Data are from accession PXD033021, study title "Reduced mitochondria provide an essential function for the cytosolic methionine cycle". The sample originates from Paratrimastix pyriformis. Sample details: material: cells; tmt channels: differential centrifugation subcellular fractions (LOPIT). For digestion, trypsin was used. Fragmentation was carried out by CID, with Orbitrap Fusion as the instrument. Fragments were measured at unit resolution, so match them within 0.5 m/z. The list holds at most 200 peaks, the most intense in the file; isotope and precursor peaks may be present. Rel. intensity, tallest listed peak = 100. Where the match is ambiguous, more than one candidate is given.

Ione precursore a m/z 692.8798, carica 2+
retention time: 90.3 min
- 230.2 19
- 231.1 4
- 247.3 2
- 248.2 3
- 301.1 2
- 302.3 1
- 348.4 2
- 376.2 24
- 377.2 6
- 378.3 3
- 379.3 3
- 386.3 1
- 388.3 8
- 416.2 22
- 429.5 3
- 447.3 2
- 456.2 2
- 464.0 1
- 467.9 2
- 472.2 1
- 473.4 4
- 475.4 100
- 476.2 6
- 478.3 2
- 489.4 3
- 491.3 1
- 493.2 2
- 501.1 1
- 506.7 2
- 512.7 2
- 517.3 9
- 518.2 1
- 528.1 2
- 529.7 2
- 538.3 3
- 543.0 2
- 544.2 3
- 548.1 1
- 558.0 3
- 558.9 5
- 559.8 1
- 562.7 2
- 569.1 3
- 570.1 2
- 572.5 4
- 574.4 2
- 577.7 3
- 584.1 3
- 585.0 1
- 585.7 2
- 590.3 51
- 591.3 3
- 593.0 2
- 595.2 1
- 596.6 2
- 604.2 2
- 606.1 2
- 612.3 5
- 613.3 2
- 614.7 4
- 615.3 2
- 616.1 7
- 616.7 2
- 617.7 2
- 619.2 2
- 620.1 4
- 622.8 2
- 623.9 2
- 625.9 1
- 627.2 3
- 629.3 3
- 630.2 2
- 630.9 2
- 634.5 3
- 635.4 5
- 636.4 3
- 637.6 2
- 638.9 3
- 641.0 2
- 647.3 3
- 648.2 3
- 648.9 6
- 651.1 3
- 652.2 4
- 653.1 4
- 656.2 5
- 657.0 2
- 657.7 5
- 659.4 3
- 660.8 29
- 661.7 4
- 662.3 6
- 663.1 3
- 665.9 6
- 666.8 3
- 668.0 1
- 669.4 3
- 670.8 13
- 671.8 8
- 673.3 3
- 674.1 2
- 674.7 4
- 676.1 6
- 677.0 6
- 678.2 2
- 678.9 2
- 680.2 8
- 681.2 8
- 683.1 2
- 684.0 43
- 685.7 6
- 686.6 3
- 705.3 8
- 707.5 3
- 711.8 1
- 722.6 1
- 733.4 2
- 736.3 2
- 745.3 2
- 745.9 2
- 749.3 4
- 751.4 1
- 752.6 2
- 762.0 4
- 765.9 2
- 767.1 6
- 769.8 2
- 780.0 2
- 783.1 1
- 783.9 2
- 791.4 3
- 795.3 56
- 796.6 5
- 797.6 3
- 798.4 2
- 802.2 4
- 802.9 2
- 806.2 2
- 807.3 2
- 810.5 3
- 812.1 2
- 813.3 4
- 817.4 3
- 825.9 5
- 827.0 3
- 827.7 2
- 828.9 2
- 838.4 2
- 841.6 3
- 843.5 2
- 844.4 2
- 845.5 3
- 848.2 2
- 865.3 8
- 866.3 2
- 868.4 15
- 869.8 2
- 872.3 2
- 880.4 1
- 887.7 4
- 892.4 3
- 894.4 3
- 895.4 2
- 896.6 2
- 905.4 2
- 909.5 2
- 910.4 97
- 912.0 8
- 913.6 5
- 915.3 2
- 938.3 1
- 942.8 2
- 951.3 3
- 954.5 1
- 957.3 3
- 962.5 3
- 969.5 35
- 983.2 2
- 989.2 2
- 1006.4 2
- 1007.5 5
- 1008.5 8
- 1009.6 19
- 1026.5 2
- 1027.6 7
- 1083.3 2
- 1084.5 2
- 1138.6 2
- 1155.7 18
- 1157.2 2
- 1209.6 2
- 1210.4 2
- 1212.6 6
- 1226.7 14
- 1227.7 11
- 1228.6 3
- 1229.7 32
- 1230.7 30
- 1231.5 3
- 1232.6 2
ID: [TMT6plex]-WTYDDVK[TMT6plex] 99%
PTMs: a TMT 6/10/11-plex tag on the N-terminus and a TMT 6/10/11-plex tag on K7
Formula: C59[13C]8H99N11[15N]2O18
Calculated mass: 1383.7440 Da
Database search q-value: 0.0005
Order not fixed by the main ion series: none
Peaks accounted for:
mz,ion
475.4,y2
910.4,b5
795.3,b4
590.3,y3
684.0,parent-H2O 2+
969.5,y6
376.2,y1
416.2,b1
1009.6,b6
868.4,y5
517.3,b2
388.3,a1
705.3,y4
680.2,b3
662.3,b3-H2O
377.2,y1 iso1
476.2,y2 iso1
892.4,b5-H2O
591.3,y3 iso1
518.2,b2 iso1